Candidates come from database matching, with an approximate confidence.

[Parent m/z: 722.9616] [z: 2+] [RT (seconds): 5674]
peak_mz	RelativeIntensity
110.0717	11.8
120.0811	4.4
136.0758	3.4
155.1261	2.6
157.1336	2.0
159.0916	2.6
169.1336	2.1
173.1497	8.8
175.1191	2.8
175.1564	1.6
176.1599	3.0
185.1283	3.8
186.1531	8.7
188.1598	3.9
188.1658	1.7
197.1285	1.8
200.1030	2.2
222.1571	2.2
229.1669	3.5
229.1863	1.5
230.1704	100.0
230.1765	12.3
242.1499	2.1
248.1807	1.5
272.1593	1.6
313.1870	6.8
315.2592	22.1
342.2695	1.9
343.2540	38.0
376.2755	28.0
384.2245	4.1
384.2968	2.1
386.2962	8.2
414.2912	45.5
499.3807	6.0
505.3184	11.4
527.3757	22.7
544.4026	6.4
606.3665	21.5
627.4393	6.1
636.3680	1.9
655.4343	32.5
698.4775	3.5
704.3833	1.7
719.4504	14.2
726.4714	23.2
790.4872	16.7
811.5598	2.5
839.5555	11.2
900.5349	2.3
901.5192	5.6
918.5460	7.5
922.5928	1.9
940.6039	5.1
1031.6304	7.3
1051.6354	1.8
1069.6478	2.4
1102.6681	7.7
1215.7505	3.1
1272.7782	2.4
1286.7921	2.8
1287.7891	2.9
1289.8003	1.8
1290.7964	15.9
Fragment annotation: 376.2755 y1 | 505.3184 y2 | 606.3665 y3 | 719.4504 y4 | 790.4872 y5 | 918.5460 y6 | 1031.6304 y7 | 1102.6681 y8 | 343.2540 b1 | 414.2912 b2 | 527.3757 b3 | 655.4343 b4 | 726.4714 b5 | 839.5555 b6 | 940.6039 b7 | 1069.6478 b8 | 900.5349 y6-H2O | 901.5192 y6-NH3 | 922.5928 b7-H2O | 1051.6354 b8-H2O | 315.2592 a1 | 386.2962 a2 | 499.3807 a3 | 627.4393 a4 | 698.4775 a5 | 811.5598 a6 | 157.1336 internal AL-CO | 185.1283 internal AL | 200.1030 internal QA | 242.1499 internal LQ | 313.1870 internal ALQ | 384.2245 internal ALQA | 230.1704 intact tag
Matches:
1. (+229.16)-LALQALTEK(+229.16) 0.99
Molecular formula: C60[13C]8H119N13[15N]2O18
Theoretical neutral mass: 1443.9067 Da
Explained intensity: 79%
Source protein: Cytoskeleton-associated protein 4 (CKAP4, Q07065)
Observed mass: 1443.909 Da

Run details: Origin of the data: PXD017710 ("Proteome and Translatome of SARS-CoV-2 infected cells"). Taxon: Homo sapiens. Conditions of this sample: run type: fraction series; material: cells; fraction: 7. Digestion was done with trypsin. Instrument used: Q Exactive HF. Fragmentation used: HCD.